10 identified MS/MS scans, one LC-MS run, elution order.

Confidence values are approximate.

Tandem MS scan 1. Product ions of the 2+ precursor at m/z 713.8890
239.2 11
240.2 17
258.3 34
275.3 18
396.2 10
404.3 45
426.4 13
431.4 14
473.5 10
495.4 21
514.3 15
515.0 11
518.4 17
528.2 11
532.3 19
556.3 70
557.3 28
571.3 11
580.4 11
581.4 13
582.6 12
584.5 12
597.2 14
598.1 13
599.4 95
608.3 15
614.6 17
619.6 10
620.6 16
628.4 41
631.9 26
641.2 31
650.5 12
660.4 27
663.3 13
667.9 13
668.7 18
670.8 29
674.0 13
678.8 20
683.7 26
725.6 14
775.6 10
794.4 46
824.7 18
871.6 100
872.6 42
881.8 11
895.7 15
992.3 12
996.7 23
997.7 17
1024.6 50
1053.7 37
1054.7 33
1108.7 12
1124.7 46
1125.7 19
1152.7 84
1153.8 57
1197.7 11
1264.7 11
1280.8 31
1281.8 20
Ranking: {"TANLRPGNATGVQK": "very high, 99%"}
Modifications: none; Chemical formula: C59H103N21O20; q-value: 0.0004; Species: Drosophila melanogaster
Explained peaks: {"y(9)": 871.6, "b(12)": 1152.7, "b(5)": 556.3, "b(12) iso1": 1153.8, "y(9) iso1": 872.6, "b(11)": 1053.7, "y(2)-NH3": 258.3, "b(13)": 1280.8, "b(13)²⁺": 641.2, "b(5) iso1": 557.3, "b(10)": 996.7, "b(13) iso1": 1281.8, "y(2)": 275.3, "b(8)": 824.7, "b(10) iso1": 997.7, "b(9)": 895.7, "y(10)²⁺ or y(5)-H2O": 514.3, "y(4)": 431.4}

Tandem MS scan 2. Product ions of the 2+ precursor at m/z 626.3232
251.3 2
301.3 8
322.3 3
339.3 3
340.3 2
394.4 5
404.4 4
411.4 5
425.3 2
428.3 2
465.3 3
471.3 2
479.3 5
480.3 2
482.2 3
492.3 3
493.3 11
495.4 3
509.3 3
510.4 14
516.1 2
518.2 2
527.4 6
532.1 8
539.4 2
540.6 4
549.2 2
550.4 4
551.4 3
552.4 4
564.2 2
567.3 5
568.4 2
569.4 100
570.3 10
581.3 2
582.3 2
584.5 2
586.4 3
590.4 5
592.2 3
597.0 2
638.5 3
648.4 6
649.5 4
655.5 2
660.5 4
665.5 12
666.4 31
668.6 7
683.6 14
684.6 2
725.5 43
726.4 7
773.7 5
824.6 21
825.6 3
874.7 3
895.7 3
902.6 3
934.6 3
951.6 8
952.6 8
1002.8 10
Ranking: {"GNQGAVGVPGNPGK": "very high, 99%"}
Modifications: none; Chemical formula: C52H86N18O18; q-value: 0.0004
Explained peaks: {"y(6)": 569.4, "y(8)": 725.5, "b(8)-NH3": 666.4, "y(9)": 824.6, "b(8)": 683.6, "b(6)-NH3": 510.4, "b(8)-H2O": 665.5, "y(6) iso1": 570.3, "y(3)": 301.3, "b(11)": 951.6, "y(7)": 668.6, "y(8) iso1": 726.4, "b(6)": 527.4, "b(7)-NH3": 567.3, "b(5)-NH3": 411.4, "y(6)-NH3": 552.4, "b(6)-H2O": 509.3, "y(9) iso1": 825.6, "b(4)-H2O": 339.3, "a(8)": 655.5, "b(7)": 584.5, "b(8) iso1": 684.6, "b(5)": 428.3, "b(7)-NH3 iso1": 568.4}

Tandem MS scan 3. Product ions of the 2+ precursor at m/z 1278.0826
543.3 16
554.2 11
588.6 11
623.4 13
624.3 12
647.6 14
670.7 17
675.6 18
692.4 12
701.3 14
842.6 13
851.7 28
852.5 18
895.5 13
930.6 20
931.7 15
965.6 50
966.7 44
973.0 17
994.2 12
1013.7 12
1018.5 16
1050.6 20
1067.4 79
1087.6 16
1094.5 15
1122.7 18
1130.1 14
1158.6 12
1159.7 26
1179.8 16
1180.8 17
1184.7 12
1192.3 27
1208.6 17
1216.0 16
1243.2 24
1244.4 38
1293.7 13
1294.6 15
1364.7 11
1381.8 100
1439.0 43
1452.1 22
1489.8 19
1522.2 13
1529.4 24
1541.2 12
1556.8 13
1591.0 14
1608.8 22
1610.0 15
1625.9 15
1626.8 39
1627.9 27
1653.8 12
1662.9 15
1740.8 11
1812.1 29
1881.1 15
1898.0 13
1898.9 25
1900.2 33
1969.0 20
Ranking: {"SSANNLASGQSSASNLTNSTNSTWR": "high, 90%"}
Modifications: none; Chemical formula: C101H163N35O43; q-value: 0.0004; Species: Drosophila melanogaster
Explained peaks: {"y(8)": 965.6, "y(7)": 851.7, "y(15)-NH3": 1608.8, "b(10)": 930.6, "y(19)": 1969.0, "b(16)": 1489.8, "y(7) iso1": 852.5, "y(10)": 1179.8, "b(12)-NH3": 1087.6, "y(15)": 1625.9, "b(10) iso1": 931.7, "y(18)-NH3": 1881.1, "y(15)-NH3 iso1": 1610.0, "b(17)": 1591.0, "y(11)": 1293.7, "y(18)": 1898.0, "b(13)-NH3": 1158.6}

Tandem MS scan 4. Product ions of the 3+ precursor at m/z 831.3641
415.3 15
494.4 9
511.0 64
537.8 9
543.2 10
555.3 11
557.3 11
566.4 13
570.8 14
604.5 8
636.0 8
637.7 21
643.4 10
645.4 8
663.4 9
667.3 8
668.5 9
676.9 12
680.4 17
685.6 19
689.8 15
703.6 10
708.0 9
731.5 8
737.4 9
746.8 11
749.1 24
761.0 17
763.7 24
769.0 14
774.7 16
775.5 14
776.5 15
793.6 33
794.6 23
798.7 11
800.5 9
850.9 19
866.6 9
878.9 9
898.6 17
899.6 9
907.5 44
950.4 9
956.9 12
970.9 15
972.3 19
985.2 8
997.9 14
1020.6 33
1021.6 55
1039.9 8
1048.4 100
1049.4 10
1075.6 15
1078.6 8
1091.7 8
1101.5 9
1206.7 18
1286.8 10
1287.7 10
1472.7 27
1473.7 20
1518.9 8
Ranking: {"GEPNPGQIYDNTGEPGEDGYTGPK": "high, 90%"}
Modifications: none; Chemical formula: C106H154N28O42; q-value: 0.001
Explained peaks: {"y(20)²⁺": 1048.4, "y(10)²⁺": 511.0, "y(10)": 1020.6, "b(8)": 793.6, "b(14)": 1472.7, "b(14) iso1": 1473.7, "y(12)": 1206.7, "b(7)": 680.4, "b(15)-H2O²⁺ or b(8)-NH3": 776.5, "y(18)²⁺": 970.9, "y(15)²⁺": 769.0, "b(12)": 1286.8, "b(12) iso1": 1287.7, "y(8)": 866.6, "b(13)-H2O²⁺ or b(7)-NH3": 663.4, "y(6)-H2O": 604.5, "y(20)-NH3²⁺": 1039.9}

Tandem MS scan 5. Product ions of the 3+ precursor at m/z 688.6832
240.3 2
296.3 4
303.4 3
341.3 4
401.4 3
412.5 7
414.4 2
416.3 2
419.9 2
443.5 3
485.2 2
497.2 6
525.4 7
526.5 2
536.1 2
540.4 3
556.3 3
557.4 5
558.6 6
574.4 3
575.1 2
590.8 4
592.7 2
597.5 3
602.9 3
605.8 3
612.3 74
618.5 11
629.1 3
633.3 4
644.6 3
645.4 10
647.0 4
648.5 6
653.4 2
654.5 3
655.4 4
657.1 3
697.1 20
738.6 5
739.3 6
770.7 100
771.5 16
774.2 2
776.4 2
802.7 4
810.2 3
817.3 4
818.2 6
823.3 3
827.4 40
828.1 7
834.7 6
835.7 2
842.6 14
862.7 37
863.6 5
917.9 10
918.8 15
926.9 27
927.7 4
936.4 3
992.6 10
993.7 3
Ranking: {"LVQAIFPTSDPTTM[Oxidation]QDKR": "very high, 99%"}
Modifications: oxidation on M14; Chemical formula: C89H146N24O30S; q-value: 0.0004; Species: Drosophila melanogaster
Explained peaks: {"y(13)²⁺": 770.7, "y(16)-H2O³⁺": 612.3, "y(14)²⁺": 827.4, "y(15)²⁺": 862.7, "y(16)²⁺": 926.9, "y(12)²⁺": 697.1, "a(8)": 842.6, "y(16)-H2O²⁺ or y(16)-NH3²⁺": 917.9, "y(17)-H2O³⁺ or y(17)-NH3³⁺": 645.4, "y(8)": 992.6, "b(5)": 525.4, "y(11)²⁺": 648.5, "b(3)": 341.3, "b(6)-H2O": 654.5, "y(8) iso1": 993.7, "y(2)": 303.4, "b(5) iso1": 526.5, "y(6)-H2O": 776.4}

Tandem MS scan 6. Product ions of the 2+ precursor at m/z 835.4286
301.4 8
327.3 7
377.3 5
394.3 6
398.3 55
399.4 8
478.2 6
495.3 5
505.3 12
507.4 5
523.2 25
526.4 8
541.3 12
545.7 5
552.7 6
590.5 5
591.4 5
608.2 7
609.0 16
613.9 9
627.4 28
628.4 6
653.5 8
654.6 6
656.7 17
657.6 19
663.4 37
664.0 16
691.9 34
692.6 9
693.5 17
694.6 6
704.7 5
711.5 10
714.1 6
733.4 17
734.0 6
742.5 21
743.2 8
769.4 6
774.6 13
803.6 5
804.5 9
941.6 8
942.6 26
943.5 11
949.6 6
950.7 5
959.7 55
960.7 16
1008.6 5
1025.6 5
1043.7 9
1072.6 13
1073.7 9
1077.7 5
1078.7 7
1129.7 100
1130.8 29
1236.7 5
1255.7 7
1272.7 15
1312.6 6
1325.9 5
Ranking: {"GETGPVGLQGFTGAPGPK": "very high, 99%"}
Modifications: none; Chemical formula: C74H116N20O24; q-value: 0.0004
Explained peaks: {"y(12)": 1129.7, "y(4)": 398.3, "y(10)": 959.7, "y(14)²⁺": 663.4, "y(15)²⁺": 691.9, "y(12) iso1": 1130.8, "y(7)": 627.4, "y(10)-NH3": 942.6, "b(6)-H2O": 523.2, "y(16)²⁺": 742.5, "b(8)-H2O": 693.5, "y(10) iso1": 960.7, "b(14)": 1272.7, "y(11)": 1072.6, "y(8)": 774.6, "b(6)": 541.3, "y(10)-NH3 iso1": 943.5, "b(8)": 711.5, "y(11) iso1": 1073.7, "b(11)": 1043.7, "y(10)-H2O": 941.6, "y(6)": 526.4, "y(4) iso1": 399.4, "y(3)": 301.4, "b(14)-NH3": 1255.7, "b(4)-H2O": 327.3, "y(7) iso1": 628.4, "b(8)-H2O iso1": 694.6, "b(11)-H2O": 1025.6, "y(14)": 1325.9}

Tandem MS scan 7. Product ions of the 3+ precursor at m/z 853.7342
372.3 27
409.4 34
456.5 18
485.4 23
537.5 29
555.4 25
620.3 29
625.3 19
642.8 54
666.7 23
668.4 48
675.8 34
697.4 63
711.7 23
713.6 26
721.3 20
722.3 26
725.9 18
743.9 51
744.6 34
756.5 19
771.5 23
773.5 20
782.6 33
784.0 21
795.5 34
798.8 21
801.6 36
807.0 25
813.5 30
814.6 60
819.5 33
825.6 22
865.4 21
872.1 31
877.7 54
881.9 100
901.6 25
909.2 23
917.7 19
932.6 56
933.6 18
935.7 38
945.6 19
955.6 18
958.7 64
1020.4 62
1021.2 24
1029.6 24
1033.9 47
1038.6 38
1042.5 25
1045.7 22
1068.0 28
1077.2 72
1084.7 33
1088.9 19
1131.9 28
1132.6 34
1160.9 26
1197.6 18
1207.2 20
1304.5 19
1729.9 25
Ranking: {"NEQLSAQYFGTLSSTTPGGSQGGSGK": "high, 90%"}
Modifications: none; Chemical formula: C107H167N31O42; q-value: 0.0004; Species: Drosophila melanogaster
Explained peaks: {"b(15)²⁺": 814.6, "y(11)": 932.6, "y(12)": 1033.9, "y(18)²⁺ or y(10)-H2O": 813.5, "y(7)": 620.3, "b(3)": 372.3, "b(5)-NH3": 555.4, "b(7)": 771.5, "y(16)²⁺ or b(13)-H2O²⁺": 711.7, "b(4)": 485.4, "b(16)²⁺": 865.4, "b(25)²⁺": 1207.2, "b(6)-H2O": 625.3, "y(11) iso1": 933.6}

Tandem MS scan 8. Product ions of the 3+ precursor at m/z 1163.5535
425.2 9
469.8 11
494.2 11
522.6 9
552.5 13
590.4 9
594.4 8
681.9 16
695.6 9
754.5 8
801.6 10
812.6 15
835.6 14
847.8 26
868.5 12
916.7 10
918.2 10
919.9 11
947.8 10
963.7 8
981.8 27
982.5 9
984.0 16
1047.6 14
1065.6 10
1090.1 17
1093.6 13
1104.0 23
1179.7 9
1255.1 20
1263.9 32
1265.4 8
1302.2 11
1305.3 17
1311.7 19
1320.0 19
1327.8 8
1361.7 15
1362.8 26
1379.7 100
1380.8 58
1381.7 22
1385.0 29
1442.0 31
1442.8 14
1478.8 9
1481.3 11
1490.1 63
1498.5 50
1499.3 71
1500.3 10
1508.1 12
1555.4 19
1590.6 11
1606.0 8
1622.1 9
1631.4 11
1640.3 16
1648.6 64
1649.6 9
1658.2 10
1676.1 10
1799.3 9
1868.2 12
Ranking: {"GHDAINNLQSNFSELNINKPSGYQGASNQQSR": "high, 90%"}
Modifications: none; Chemical formula: C145H226N48O53; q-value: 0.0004; Species: Drosophila melanogaster
Explained peaks: {"y(13)": 1379.7, "y(13) iso1": 1380.8, "y(27)²⁺": 1498.5, "y(23)²⁺": 1263.9, "y(18)²⁺": 981.8, "b(20)²⁺": 1104.0, "b(12)": 1311.7, "y(13)-H2O": 1361.7, "b(8)": 835.6, "b(17)": 1868.2, "y(29)²⁺": 1590.6, "b(5)": 494.2, "b(31)²⁺": 1658.2, "b(18)-H2O²⁺": 982.5, "b(6)-H2O": 590.4, "b(9)": 963.7, "y(24)²⁺": 1327.8, "y(14)²⁺": 754.5, "y(12)-NH3": 1265.4}

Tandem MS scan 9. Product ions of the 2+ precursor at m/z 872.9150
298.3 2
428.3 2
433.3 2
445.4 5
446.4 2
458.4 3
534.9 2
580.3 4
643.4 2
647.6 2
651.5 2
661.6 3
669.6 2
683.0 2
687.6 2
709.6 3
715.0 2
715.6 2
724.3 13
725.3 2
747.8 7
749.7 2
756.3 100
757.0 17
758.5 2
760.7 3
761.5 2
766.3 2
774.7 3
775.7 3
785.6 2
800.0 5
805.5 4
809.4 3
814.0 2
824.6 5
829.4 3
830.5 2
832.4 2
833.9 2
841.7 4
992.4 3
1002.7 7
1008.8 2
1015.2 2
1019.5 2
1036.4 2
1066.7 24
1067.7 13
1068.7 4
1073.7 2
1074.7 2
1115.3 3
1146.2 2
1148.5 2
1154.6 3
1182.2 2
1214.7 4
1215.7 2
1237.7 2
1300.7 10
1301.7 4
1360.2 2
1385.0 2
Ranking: {"SFPISM[Oxidation]PM[Oxidation]IEYLER": "high, 90%"}
Modifications: oxidation on M6 and oxidation on M8; Chemical formula: C78H121N17O24S2; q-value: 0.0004
Explained peaks: {"y(12)²⁺": 756.3, "y(8)": 1066.7, "y(8) iso1": 1067.7, "y(10)": 1300.7, "b(4)": 445.4, "y(10) iso1": 1301.7, "y(6)-NH3": 805.5, "y(4)": 580.3, "y(13)²⁺": 829.4, "y(5)": 709.6, "b(9)-NH3": 1019.5, "b(7)-H2O": 758.5, "b(4) iso1": 446.4}

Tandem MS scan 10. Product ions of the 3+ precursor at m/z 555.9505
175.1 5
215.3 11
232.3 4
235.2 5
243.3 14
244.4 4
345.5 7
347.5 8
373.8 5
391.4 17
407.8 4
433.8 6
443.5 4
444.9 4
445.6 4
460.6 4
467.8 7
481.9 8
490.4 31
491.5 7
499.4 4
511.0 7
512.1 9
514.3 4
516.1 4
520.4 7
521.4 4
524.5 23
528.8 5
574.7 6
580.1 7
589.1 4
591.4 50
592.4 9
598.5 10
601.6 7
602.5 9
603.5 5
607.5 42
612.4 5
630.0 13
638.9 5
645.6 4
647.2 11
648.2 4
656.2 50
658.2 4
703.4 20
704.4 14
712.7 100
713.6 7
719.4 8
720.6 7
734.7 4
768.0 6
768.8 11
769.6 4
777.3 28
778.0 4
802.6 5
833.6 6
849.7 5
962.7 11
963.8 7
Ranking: {"LELPHENELTVSER": "very high, 99%"}
Modifications: none; Chemical formula: C71H116N20O26; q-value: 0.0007; Species: Drosophila melanogaster
Explained peaks: {"y(12)²⁺": 712.7, "y(5)": 591.4, "y(11)²⁺": 656.2, "y(10)²⁺": 607.5, "y(4)": 490.4, "y(13)²⁺": 777.3, "y(12)-H2O²⁺": 703.4, "y(3)": 391.4, "b(2)": 243.3, "y(11)-H2O²⁺": 647.2, "b(8)": 962.7, "a(2)": 215.3, "y(10)-H2O²⁺": 598.5, "y(5) iso1": 592.4, "b(8)²⁺": 481.9, "b(6)": 719.4, "y(4) iso1": 491.5, "b(8) iso1": 963.8, "y(1)": 175.1, "b(10)²⁺": 589.1}

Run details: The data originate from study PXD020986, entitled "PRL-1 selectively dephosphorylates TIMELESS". The sample originates from Drosophila melanogaster. tagged TIM or PER with kinases, plus PRL-1 or PRL-1 dsRNA. Sample details: strain: S2; material: cells, immunoprecipitated gel band. Digestion protease: trypsin. Mass spectrometer LTQ Orbitrap Elite, fragmentation CID. The fragment scans are low resolution (about ±0.5 m/z).